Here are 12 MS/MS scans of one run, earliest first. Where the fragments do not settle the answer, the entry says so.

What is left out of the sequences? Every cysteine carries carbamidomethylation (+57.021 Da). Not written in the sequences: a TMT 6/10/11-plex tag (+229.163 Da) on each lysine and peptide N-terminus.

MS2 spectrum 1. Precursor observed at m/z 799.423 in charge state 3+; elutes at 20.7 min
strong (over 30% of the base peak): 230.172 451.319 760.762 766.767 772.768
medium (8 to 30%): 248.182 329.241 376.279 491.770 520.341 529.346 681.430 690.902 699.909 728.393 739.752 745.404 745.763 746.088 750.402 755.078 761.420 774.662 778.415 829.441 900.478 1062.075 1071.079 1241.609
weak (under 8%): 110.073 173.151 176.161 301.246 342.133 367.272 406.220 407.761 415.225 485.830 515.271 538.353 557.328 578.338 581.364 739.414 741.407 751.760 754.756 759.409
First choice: VNNGNTAPEDSS[Phospho]PAKK
Probability correct: 98%
Elemental formula: C90[13C]12H170N24[15N]3O36P
Backbone bonds with an ion: 9 of 15
Neutral mass: 2395.247 Da
Residues the ladder does not order: G4-N5, P8-D10, S11-S12, P13-A14
What each peak is: 230.17 intact tag | 301.25 a1 | 329.24 b1 | 342.13 int(PED) | 367.27 y2++ | 376.28 y1 | 451.32 y4++ | 485.83 y5-H3PO4++ | 529.35 y6-H3PO4++ | 557.33 b3 | 578.34 y6++ | 699.91 y9-H3PO4++ | 728.39 b5 | 766.77 precursor-H3PO4+++ | 829.44 b6 | 900.48 b7 | 1241.61 b10

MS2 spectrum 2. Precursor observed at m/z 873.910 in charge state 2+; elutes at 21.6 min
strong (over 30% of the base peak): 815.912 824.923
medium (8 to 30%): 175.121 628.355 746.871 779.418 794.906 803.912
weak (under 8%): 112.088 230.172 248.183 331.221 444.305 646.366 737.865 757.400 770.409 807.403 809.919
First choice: TLSDES[Phospho]ICSNRR
Probability correct: 40%
Alternatives: TLSDESICS[Phospho]NRR, probability 30%; TLS[Phospho]DESICSNRR, probability 15%
The site of the modification is ambiguous.
Neutral mass: 1745.805 Da
What each peak is, assuming the first: 112.09 immonium R-NH3 | 175.12 y1 | 230.17 intact tag | 331.22 b1 | 444.31 b2 | 628.36 b4-H2O | 646.37 b4 | 737.87 b11-H3PO4++ | 757.40 b5-H2O | 824.92 precursor-H3PO4++

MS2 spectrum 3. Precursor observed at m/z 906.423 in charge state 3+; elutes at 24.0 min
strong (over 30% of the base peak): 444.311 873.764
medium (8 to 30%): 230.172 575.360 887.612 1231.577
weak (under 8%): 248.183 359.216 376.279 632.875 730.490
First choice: EHCDT[Phospho]EGEADDFDPGKK
Probability correct: 90%
Elemental formula: C103[13C]12H177N25[15N]3O43PS
Backbone bonds with an ion: 5 of 16
Neutral mass: 2716.247 Da
Residues the ladder does not order: H2-D10, F12-D13, P14-K16
What each peak is: 230.17 intact tag | 359.22 b1 | 376.28 y1 | 444.31 y4++ | 575.36 y6++ | 632.88 y7++ | 873.76 precursor-H3PO4+++ | 887.61 y4

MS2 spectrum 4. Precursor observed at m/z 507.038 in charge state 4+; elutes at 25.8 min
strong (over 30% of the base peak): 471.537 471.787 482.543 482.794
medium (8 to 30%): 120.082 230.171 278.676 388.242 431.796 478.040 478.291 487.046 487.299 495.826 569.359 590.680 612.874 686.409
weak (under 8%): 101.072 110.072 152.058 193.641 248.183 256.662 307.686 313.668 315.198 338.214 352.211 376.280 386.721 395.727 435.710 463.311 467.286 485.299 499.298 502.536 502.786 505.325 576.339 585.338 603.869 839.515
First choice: RTS[Phospho]FSFQKEK
Probability correct: 75%
Alternatives: RT[Phospho]SFSFQKEK, probability 20%
The site of the modification is ambiguous.
Neutral mass: 2024.123 Da
What each peak is, assuming the first: 101.07 immonium Q | 120.08 immonium F | 193.64 b1++ | 230.17 intact tag | 278.68 b3-H3PO4++ | 352.21 b4-H3PO4++ | 376.28 y1 | 395.73 b5-H3PO4++ | 431.80 y3++ | 435.71 b5-H2O++ | 482.54 precursor-H3PO4++++ | 482.79 precursor-H3PO4++++ iso1 | 495.83 y4++ | 502.54 precursor-H2O++++ | 502.79 precursor-NH3++++ | 505.33 y2 | 569.36 y5++ | 603.87 y6-H2O++ | 612.87 y6++ | 686.41 y7++

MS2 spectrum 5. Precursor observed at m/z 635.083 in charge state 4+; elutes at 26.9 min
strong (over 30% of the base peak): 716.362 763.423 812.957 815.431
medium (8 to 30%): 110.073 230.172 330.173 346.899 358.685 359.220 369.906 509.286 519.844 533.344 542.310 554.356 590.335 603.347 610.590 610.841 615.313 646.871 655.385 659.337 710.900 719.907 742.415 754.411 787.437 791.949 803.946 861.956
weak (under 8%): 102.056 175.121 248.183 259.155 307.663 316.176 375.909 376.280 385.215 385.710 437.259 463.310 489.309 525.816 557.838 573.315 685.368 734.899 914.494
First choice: EWNGVVSESDS[Phospho]PVKRPGR
Probability correct: 99%
Elemental formula: C101[13C]8H176N29[15N]2O36P
Backbone bonds with an ion: 8 of 17
Neutral mass: 2536.303 Da
Residues the ladder does not order: W2-N3, S7-D10, P12-G17
What each peak is: 102.06 immonium E | 175.12 y1 | 230.17 intact tag | 346.90 y7+++ | 359.22 b1 | 519.84 y7++ | 554.36 y8-H3PO4++ | 603.35 y8++ | 610.59 precursor-H3PO4++++ | 610.84 precursor-H3PO4++++ iso1 | 655.39 y10-H3PO4++ | 659.34 b3 | 716.36 b4 | 719.91 y11-H3PO4++ | 763.42 y12-H3PO4++ | 787.44 a5 | 812.96 y13-H3PO4++ | 815.43 b5 | 861.96 y13++ | 914.49 b6

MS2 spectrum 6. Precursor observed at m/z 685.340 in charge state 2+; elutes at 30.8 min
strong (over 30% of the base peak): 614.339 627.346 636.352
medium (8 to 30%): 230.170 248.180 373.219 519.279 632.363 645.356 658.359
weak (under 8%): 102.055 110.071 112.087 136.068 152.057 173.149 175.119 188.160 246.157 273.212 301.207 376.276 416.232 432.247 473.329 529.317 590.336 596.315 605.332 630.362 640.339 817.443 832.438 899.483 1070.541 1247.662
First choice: AMSIPTS[Phospho]PTR
Probability correct: 90%
Alternatives: AMSIPT[Phospho]SPTR, probability 5%
The site of the modification is ambiguous.
Elemental formula: C52[13C]4H98N14[15N]O20PS
Backbone bonds with an ion: 6 of 9
Neutral mass: 1368.665 Da
Residues the ladder does not order: P5-S7, P8-T9
What each peak is, assuming the first: 112.09 immonium R-NH3 | 175.12 y1 | 230.17 intact tag | 273.21 a1 | 301.21 b1 | 373.22 y3 | 432.25 b2 | 519.28 b3 | 632.36 b4 | 636.35 precursor-H3PO4++ | 640.34 y6-H3PO4 | 899.48 b7-H3PO4

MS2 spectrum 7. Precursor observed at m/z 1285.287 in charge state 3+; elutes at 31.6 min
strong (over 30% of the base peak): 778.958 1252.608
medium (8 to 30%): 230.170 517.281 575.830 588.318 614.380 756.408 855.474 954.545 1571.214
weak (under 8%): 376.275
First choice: GTEAPAVVT[Phospho]EEEDDDEETAPPVIAPRPDHTK
Probability correct: 50%
Alternatives: GTEAPAVVTEEEDDDEET[Phospho]APPVIAPRPDHTK, probability 40%
The site of the modification is ambiguous.
Neutral mass: 3852.839 Da
What each peak is, assuming the first: 230.17 intact tag | 376.28 y1 | 517.28 b3 | 575.83 y8++ | 588.32 b4 | 614.38 y3 | 756.41 b6 | 778.96 y12++ | 855.47 b7 | 954.55 b8

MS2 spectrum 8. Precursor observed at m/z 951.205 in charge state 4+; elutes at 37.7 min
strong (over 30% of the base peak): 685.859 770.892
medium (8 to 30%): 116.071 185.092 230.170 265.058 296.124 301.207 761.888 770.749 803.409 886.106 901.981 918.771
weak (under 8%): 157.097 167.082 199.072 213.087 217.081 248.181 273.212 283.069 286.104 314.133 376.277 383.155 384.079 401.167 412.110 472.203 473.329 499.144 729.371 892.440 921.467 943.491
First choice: APTTVEDRVGDST[Phospho]PVSEKPVSAAVDANASES[Phospho]P
Probability correct: 60%
Alternatives: APTTVEDRVGDSTPVSEKPVS[Phospho]AAVDANASES[Phospho]P, probability 10%; APTTVEDRVGDS[Phospho]TPVSEKPVSAAVDANASES[Phospho]P, probability 10%; APTTVEDRVGDSTPVS[Phospho]EKPVSAAVDANASES[Phospho]P, probability 5%
The site of the modification is ambiguous.
Neutral mass: 3800.791 Da
What each peak is, assuming the first: 116.07 y1 | 157.10 int(VG) | 185.09 y2-H3PO4 | 199.07 int(SE-H2O) | 217.08 int(SE) | 230.17 intact tag | 265.06 y2-H2O | 273.21 a1 | 283.07 y2 | 301.21 b1 | 314.13 y3-H3PO4 | 384.08 int(DST[Phospho]) | 401.17 y4-H3PO4 | 412.11 y3 | 472.20 y5-H3PO4 | 499.14 y4 | 685.86 b11++ | 729.37 b12++ | 770.89 b13-H3PO4++ | 803.41 b18+++ | 921.47 b22+++ | 943.49 b7

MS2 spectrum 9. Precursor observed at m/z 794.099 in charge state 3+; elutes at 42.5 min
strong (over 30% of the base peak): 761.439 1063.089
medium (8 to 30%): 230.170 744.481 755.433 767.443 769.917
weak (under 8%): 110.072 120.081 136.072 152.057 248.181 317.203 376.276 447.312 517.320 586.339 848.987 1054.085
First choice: STVS[Phospho]ETFMSKPSIAK
Probability correct: 75%
Alternatives: STVSETFMS[Phospho]KPSIAK, probability 5%
The site of the modification is ambiguous.
Neutral mass: 2379.275 Da
What each peak is, assuming the first: 120.08 immonium F | 230.17 intact tag | 317.20 b1 | 376.28 y1 | 447.31 y2 | 517.32 b3 | 586.34 b4-H3PO4 | 744.48 y5 | 761.44 precursor-H3PO4+++ | 769.92 b10-H3PO4++ | 848.99 y11++

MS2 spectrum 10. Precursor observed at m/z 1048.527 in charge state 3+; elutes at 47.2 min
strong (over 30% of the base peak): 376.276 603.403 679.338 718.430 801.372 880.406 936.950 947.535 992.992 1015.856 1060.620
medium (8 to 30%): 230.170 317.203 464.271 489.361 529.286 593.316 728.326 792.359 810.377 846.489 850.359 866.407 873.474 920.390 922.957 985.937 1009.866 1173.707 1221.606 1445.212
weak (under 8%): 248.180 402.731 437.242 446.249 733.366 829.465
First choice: SFPSRS[Phospho]PSQGDEDSALILTQDNLK
Probability correct: 85%
Alternatives: SFPSRSPS[Phospho]QGDEDSALILTQDNLK, probability 10%
The site of the modification is ambiguous.
Elemental formula: C126[13C]8H218N33[15N]2O49P
Backbone bonds with an ion: 13 of 23
Neutral mass: 3142.559 Da
Residues the ladder does not order: P3-R5, S6-D11, E12-D13, S14-L16
What each peak is, assuming the first: 230.17 intact tag | 317.20 b1 | 376.28 y1 | 402.73 b5++ | 437.24 b6-H3PO4++ | 464.27 b2 | 489.36 y2 | 529.29 b8-H3PO4++ | 593.32 b9-H3PO4++ | 603.40 y3 | 679.34 b11-H3PO4++ | 718.43 y4 | 728.33 b11++ | 801.37 b13-H3PO4++ | 829.47 y5-NH3 | 846.49 y5 | 850.36 b13++ | 873.47 b6-H3PO4 | 880.41 b15-H3PO4++ | 920.39 b15-H2O++ | 936.95 b16-H3PO4++ | 947.54 y6 | 985.94 b16++ | 1060.62 y7 | 1173.71 y8

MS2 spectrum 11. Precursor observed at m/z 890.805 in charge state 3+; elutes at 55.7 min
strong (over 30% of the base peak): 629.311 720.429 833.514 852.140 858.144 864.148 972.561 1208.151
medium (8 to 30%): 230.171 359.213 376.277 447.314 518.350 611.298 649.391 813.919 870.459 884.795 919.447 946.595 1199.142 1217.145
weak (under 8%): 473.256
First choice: ENSS[Phospho]PENKNWLLAMAAK
Probability correct: 90%
Alternatives: ENS[Phospho]SPENKNWLLAMAAK, probability 5%
The site of the modification is ambiguous.
Elemental formula: C106[13C]12H192N26[15N]3O36PS
Backbone bonds with an ion: 10 of 16
Neutral mass: 2669.393 Da
Residues the ladder does not order: S3-S4, P5-W10
What each peak is, assuming the first: 230.17 intact tag | 359.21 b1 | 376.28 y1 | 447.31 y2 | 473.26 b2 | 518.35 y3 | 629.31 b4-H3PO4 | 649.39 y4 | 720.43 y5 | 813.92 b10-H3PO4++ | 833.51 y6 | 858.14 precursor-H3PO4+++ | 870.46 b11-H3PO4++ | 884.80 precursor-H2O+++ | 919.45 b11++ | 946.60 y7 | 972.56 y13++

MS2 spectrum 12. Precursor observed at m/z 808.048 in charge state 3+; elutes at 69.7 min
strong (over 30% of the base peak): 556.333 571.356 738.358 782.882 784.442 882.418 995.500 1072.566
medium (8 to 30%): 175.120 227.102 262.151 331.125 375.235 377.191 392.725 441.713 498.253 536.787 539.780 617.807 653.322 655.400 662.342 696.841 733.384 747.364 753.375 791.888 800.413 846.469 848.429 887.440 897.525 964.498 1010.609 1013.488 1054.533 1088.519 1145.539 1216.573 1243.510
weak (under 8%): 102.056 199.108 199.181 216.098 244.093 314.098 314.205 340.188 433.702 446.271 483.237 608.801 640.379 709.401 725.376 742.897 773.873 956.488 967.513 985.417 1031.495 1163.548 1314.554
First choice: SGS[Phospho]IVELIAGGGSSCS[Phospho]PVLSR
Probability correct: 65%
Alternatives: S[Phospho]GSIVELIAGGGSSCS[Phospho]PVLSR, probability 30%
The site of the modification is ambiguous.
Neutral mass: 2421.122 Da
What each peak is, assuming the first: 102.06 immonium E | 175.12 y1 | 262.15 y2 | 375.24 y3 | 556.33 b4-H3PO4 | 571.36 y5 | 640.38 y6-H3PO4 | 655.40 b5-H3PO4 | 725.38 a5 | 738.36 y6 | 753.38 b5 | 784.44 b6-H3PO4 | 800.41 y7-H3PO4 | 882.42 b6 | 887.44 y8-H3PO4 | 897.53 b7-H3PO4 | 967.51 a7 | 985.42 y8 | 995.50 b7 | 1010.61 b8-H3PO4 | 1031.50 y10-H3PO4 | 1088.52 y11-H3PO4 | 1145.54 y12-H3PO4 | 1216.57 y13-H3PO4 | 1243.51 y12 | 1314.55 y13

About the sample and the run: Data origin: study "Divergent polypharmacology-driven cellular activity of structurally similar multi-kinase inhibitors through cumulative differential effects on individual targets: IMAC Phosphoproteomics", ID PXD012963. This sample is of Homo sapiens origin. Recorded for this sample: strain: NCI-H1155; material: cells; health: lung cancer cell line; dose: 1 µM; time: 3 h; extract: IMAC phosphopeptide enrichment; tmt channels: DMSO vehicle, foretinib, cabozantinib (duplicates each). The protein sample was treated with trypsin for digestion. Data acquired on Q Exactive.